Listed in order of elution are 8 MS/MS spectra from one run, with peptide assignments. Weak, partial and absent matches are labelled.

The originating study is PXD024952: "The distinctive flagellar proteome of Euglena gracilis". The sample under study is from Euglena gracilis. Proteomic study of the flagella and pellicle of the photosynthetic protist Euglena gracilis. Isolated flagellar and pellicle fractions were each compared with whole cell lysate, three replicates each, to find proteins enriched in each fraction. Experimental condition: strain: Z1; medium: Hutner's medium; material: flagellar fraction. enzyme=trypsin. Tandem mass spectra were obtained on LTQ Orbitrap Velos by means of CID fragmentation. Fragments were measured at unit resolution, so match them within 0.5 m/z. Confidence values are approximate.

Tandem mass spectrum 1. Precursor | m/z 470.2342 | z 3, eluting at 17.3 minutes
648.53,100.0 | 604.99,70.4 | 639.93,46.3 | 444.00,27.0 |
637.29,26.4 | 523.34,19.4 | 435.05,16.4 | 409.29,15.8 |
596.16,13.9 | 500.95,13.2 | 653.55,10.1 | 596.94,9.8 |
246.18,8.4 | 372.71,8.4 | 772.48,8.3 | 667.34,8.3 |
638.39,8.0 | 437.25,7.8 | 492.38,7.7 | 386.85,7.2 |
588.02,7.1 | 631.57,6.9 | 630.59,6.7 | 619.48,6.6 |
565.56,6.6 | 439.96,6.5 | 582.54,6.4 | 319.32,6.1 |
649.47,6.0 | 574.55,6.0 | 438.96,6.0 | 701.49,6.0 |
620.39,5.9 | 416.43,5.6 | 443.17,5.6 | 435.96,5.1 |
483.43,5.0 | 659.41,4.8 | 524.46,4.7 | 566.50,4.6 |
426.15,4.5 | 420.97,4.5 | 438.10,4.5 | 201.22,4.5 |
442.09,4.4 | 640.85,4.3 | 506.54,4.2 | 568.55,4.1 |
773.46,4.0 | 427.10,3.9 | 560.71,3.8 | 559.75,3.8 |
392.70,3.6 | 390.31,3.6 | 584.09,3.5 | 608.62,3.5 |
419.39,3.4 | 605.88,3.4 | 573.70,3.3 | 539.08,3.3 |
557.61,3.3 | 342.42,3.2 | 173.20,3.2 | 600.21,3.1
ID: ISGKEDAANNYAR, 99%
Elemental formula: C58H93N19O22
Intensity explained: 53%
Bonds covered: 8 of 12
Specificity: one end was not made by the enzyme
Order not shown by the fragments: G3-D6, A12-R13
Peak identities:
a2+ 173.20
b2+ 201.22
y2+ 246.18
y7++ 390.31
y3+ 409.29
b9-H2O++ 435.05
b9++ 444.00
b10++ 500.95
y4+ 523.34
y4+ isotope 524.46
y11++ 604.99
y5+ 637.29
y5+ isotope 638.39
y12++ 648.53
b7+ 701.49
b8+ 772.48
b8+ isotope 773.46

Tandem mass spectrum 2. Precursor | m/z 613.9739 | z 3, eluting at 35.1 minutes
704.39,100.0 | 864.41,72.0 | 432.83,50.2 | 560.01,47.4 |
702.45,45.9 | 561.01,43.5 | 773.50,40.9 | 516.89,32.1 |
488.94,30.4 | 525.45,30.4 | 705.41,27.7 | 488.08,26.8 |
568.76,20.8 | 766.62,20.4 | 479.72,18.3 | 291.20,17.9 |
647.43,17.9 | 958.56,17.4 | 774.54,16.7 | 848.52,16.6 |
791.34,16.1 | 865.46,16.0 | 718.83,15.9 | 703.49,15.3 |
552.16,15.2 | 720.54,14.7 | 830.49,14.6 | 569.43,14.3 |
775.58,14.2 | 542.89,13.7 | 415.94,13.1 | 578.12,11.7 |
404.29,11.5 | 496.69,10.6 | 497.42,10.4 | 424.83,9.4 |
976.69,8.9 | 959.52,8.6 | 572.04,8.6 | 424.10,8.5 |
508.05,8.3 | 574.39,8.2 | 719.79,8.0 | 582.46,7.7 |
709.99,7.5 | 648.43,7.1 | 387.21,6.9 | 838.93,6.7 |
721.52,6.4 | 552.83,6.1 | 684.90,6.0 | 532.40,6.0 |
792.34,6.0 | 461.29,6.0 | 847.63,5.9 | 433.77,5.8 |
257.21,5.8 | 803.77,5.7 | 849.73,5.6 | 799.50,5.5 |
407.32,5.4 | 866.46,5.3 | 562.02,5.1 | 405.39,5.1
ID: EIVHIQAGQC[Carbamidomethyl]GN[Deamidated]QIGSK, 90% / EIVHIQAGQC[Carbamidomethyl]GNQ[Deamidated]IGSK, 10%
These differ only in where the modification sits.
Elemental formula: C76H126N24O27S
Intensity explained: 65%
Bonds covered: 10 of 16
Order not shown by the fragments: E1-I2, V3-Q6, G15-K17
Peak identities (top candidate):
y3+ 291.20
y4-NH3+ 387.21
y4+ 404.29
b8-H2O++ 415.94
b8++ 424.83
y8++ 432.83
b4-H2O+ 461.29
b9++ 488.94
y9++ 496.69
y10++ 525.45
y5+ 532.40
b10++ 568.76
b5-H2O+ 574.39
y6+ 647.43
y6+ isotope 648.43
b6-H2O+ 702.45
b6-H2O+ isotope 703.49
y7+ 704.39
y7+ isotope 705.41
b13-H2O++ 709.99
b13++ 718.83
b6+ 720.54
b6+ isotope 721.52
b14-H2O++ 766.62
b7-H2O+ 773.50
b7-H2O+ isotope 774.54
y15++ 799.50
b8-H2O+ 830.49
b8+ 848.52
y8+ 864.41
y8+ isotope 865.46
b9-H2O+ 958.56
b9-H2O+ isotope 959.52
b9+ 976.69

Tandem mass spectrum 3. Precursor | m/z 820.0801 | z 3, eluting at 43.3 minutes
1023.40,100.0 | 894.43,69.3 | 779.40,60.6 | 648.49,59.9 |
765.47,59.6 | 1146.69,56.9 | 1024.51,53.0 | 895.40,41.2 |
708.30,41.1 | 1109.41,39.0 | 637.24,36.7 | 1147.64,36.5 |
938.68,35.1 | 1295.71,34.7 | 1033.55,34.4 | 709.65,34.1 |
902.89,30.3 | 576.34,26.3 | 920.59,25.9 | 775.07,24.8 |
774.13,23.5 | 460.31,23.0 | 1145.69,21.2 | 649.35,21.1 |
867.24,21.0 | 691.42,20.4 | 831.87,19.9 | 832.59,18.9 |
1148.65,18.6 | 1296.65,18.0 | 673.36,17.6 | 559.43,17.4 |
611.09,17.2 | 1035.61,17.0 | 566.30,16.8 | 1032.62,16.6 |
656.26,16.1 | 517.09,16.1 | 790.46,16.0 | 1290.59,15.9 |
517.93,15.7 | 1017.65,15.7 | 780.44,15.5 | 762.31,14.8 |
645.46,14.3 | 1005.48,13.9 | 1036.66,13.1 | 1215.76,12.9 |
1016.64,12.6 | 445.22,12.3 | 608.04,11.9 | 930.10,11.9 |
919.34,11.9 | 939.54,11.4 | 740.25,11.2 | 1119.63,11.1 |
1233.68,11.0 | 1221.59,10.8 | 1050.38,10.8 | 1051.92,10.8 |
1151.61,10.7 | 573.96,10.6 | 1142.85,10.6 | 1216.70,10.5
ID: QLFH[Carbamidomethyl]PEQLISGKEDAANNYAR, 85%
Elemental formula: C107H164N32O35
Intensity explained: 49%
Bonds covered: 11 of 20
Order not shown by the fragments: Q1-L2, P5-I9, S10-G11, N17-A20
Peak identities:
b4-NH3+ 566.30
y10++ 576.34
y5+ 637.24
b11-H2O++ 645.46
y12++ 648.49
y6+ 708.30
y7-NH3+ or b20+++ 762.31
y7+ 779.40
y7+ isotope 780.44
y8+ 894.43
y8+ isotope 895.40
y17++ 938.68
b18-H2O++ 1016.64
y9+ 1023.40
y9+ isotope 1024.51
b8-NH3+ 1033.55
y18++ 1035.61
y19++ 1109.41
b20++ 1142.85
y10+ 1151.61
y12+ 1295.71
y12+ isotope 1296.65

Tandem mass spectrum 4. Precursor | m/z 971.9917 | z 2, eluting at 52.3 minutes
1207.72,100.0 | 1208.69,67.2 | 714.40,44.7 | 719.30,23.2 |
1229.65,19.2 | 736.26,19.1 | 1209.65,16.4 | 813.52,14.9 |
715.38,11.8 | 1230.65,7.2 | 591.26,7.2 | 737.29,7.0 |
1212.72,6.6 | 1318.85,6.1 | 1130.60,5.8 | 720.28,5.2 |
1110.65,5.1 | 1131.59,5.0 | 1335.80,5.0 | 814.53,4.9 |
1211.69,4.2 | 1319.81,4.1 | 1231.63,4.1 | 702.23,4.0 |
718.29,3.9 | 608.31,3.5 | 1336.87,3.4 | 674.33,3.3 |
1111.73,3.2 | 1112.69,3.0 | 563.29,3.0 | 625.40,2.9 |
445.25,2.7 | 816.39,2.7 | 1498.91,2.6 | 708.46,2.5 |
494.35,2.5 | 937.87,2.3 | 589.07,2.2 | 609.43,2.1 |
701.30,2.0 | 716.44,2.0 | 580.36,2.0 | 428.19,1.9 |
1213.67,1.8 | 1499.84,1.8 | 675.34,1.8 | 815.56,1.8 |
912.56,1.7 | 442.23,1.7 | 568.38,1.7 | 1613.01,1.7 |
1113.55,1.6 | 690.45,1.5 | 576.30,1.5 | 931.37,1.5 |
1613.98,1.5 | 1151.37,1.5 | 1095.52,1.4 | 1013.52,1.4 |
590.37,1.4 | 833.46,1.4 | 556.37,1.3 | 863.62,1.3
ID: C[Carbamidomethyl]GINYQPPTVVPGGD[Carbamidomethyl]LAK, 70%
Peak identities:
b4-NH3+ 428.19
b4+ 445.25
b5-NH3+ 591.26
b5+ 608.31
a6+ 708.46
y7+ 714.40
y7+ isotope 715.38
b6-H2O+ 718.29
b6-NH3+ 719.30
b6-NH3+ isotope 720.28
b6+ 736.26
b6+ isotope 737.29
y8+ 813.52
y8+ isotope 814.53
b7-NH3+ 816.39
y11+ 1110.65
y11+ isotope 1111.73
b10+ 1130.60
b10+ isotope 1131.59
y12+ 1207.72
y12+ isotope 1208.69
b11-H2O+ 1211.69
b11-NH3+ 1212.72
b11-NH3+ isotope 1213.67
b11+ 1229.65
b11+ isotope 1230.65
y13-NH3+ 1318.85
y13-NH3+ isotope 1319.81
y13+ 1335.80
y13+ isotope 1336.87
y14+ 1498.91
y14+ isotope 1499.84

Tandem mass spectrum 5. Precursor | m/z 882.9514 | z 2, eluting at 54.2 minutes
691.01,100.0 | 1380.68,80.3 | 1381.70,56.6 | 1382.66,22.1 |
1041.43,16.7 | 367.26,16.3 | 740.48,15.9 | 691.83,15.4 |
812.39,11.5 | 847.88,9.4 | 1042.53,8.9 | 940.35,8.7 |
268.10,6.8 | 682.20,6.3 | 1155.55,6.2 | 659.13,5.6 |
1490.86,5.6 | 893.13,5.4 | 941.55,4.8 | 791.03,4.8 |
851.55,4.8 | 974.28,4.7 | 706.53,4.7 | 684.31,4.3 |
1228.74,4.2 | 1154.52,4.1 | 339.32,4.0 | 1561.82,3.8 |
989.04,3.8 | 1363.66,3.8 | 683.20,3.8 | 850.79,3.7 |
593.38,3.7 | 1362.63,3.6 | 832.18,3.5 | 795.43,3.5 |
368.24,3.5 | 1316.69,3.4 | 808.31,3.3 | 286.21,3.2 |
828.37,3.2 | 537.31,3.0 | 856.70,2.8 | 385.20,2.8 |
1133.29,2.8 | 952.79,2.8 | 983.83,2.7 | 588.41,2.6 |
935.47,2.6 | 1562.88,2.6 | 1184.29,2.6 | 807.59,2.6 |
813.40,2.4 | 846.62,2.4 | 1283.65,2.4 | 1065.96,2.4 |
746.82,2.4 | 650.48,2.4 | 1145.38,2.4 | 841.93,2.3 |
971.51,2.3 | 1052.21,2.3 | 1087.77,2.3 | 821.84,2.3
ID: no reliable match

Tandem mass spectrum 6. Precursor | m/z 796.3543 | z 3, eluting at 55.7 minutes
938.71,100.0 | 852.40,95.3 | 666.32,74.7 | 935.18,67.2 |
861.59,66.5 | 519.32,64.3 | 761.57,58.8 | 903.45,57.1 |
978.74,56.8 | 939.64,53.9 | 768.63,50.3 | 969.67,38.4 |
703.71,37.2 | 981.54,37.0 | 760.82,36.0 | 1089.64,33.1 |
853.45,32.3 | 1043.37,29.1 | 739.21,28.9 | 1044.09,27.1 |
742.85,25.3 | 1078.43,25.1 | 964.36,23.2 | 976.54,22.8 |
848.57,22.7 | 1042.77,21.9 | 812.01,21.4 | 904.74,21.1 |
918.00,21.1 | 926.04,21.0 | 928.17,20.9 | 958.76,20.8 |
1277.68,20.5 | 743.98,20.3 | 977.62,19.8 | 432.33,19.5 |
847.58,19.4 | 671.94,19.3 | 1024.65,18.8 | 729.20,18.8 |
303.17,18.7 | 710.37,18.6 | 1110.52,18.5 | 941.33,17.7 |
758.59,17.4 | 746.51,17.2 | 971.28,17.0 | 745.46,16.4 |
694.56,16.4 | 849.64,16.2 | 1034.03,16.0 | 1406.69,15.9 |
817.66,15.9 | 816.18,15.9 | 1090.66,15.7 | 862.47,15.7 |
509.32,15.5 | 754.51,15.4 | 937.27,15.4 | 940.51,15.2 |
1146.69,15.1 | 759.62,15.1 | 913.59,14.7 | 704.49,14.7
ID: unassigned

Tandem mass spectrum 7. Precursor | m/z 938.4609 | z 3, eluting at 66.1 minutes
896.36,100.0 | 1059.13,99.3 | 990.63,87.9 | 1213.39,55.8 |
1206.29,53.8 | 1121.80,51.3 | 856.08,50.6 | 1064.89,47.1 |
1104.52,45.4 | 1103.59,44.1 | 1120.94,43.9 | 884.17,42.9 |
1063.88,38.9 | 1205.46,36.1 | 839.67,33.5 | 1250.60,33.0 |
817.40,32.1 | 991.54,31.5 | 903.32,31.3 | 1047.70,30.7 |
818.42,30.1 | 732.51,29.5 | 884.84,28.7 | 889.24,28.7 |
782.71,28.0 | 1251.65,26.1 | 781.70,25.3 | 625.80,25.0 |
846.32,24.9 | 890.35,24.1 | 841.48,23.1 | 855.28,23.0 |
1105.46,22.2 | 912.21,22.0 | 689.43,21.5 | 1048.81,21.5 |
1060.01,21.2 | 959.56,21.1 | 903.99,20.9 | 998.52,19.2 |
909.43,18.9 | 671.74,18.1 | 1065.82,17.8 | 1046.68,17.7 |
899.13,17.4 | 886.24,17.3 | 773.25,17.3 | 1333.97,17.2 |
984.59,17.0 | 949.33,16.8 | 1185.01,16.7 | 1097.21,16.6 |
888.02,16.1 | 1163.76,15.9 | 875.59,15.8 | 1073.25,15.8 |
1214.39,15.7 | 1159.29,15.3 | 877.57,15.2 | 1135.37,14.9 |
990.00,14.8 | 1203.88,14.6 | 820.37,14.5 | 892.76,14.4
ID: AGPYGQIFRPDNFVFGQTGAGNNWAK at M+1, 25% / AGPYGQIFRPDN[Deamidated]FVFGQTGAGNNWAK, 20% / AGPYGQIFRPDNFVFGQTGAGNN[Deamidated]WAK, 10% / AGPYGQ[Deamidated]IFRPDNFVFGQTGAGNNWAK, 10%
Peak identities (top candidate):
y6+ 689.43
b13++ 732.51
y8+ 817.40
b16++ 884.17
y17++ 912.21
b18++ 998.52
y10+ 1046.68
y19++ 1063.88
y11+ 1103.59
b23++ 1205.46
y12+ 1250.60
y12+ isotope 1251.65
b25++ or y24-H2O++ 1333.97

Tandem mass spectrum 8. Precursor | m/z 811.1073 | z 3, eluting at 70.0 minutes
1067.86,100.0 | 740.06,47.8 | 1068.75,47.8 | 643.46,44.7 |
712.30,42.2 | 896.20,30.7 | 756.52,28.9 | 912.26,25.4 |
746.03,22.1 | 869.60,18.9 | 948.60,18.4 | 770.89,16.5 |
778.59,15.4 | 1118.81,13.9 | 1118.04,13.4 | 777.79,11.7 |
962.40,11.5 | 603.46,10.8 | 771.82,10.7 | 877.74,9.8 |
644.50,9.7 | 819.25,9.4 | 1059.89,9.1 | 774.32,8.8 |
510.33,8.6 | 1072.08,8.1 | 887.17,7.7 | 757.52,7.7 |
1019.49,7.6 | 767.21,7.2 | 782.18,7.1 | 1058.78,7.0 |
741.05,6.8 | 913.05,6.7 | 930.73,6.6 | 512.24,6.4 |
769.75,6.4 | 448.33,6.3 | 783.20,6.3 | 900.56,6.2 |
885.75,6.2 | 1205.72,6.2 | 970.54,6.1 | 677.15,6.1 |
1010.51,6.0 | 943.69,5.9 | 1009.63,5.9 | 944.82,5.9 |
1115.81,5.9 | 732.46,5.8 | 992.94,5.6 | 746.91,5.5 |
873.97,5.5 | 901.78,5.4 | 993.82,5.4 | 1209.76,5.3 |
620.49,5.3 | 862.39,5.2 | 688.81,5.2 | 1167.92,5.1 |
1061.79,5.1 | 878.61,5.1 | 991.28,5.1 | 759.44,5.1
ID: VPTPDVSVVDLTFLAEKD[Carbamidomethyl]TSIK, 50% / VPTPDVSVVDLTFLAE[Carbamidomethyl]KDTSIK, 15% / VPTPDVSVVDLTFLAEK[Carbamidomethyl]DTSIK, 5%
These differ only in where the modification sits.
Peak identities (top candidate):
y4+ 448.33
b5+ 510.33
y5-NH3+ or b12-H2O++ 603.46
y5+ 620.49
y12++ or y19+++ 712.30
y20+++ 746.03
y14++ 819.25
y7+ 877.74
y7+ isotope 878.61
y16++ 912.26
y8+ 948.60
b10+ 1009.63
y9+ 1061.79
y19++ 1067.86
y20++ 1118.04
b12-H2O+ 1205.72